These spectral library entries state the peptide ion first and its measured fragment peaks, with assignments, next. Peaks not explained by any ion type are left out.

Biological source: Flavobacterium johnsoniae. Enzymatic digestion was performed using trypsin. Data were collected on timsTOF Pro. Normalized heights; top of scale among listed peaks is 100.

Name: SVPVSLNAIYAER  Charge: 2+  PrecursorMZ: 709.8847
(616.834 m/z, 100) = y11^2+
(836.426 m/z, 48) = y7
(1036.535 m/z, 45) = y9
(375.200 m/z, 20) = y3
(1232.668 m/z, 20) = y11
(949.509 m/z, 13) = y8
(651.349 m/z, 11) = y5
(722.377 m/z, 11) = y6
(607.826 m/z, 10) = y11-H2O^2+
(538.263 m/z, 9) = y4
(284.159 m/z, 3) = b3
(1135.611 m/z, 3) = y10
(583.341 m/z, 3) = b6
Conf.: almost certain

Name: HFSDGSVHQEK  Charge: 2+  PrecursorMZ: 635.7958
(1270.581 m/z, 100) = parent
(986.457 m/z, 16) = y9
(626.787 m/z, 11) = parent-H2O^2+
(285.131 m/z, 8) = b2
(257.135 m/z, 6) = a2
(541.271 m/z, 5) = y4
(995.433 m/z, 4) = b9
(867.373 m/z, 4) = b8
(1133.532 m/z, 4) = y10
(404.214 m/z, 2) = y3
(784.397 m/z, 1) = y7
(523.260 m/z, 1) = y4-H2O
(554.222 m/z, 1) = b10-NH3^2+
(631.253 m/z, 1) = b6
(354.151 m/z, 1) = b3-H2O
Conf.: almost certain

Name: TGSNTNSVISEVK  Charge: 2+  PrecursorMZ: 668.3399
(875.482 m/z, 100) = y8
(976.520 m/z, 73) = y9
(462.259 m/z, 56) = y4
(575.338 m/z, 54) = y5
(761.441 m/z, 47) = y7
(744.318 m/z, 36) = b8-NH3
(1090.572 m/z, 31) = y10
(662.266 m/z, 29) = b7
(589.803 m/z, 27) = y11^2+ isotope
(609.301 m/z, 25) = y12-NH3^2+
(589.307 m/z, 24) = y11^2+
(545.792 m/z, 24) = y10^2+
(959.508 m/z, 18) = y9-NH3
(375.223 m/z, 18) = y3
(402.196 m/z, 16) = TNSV internal
Conf.: almost certain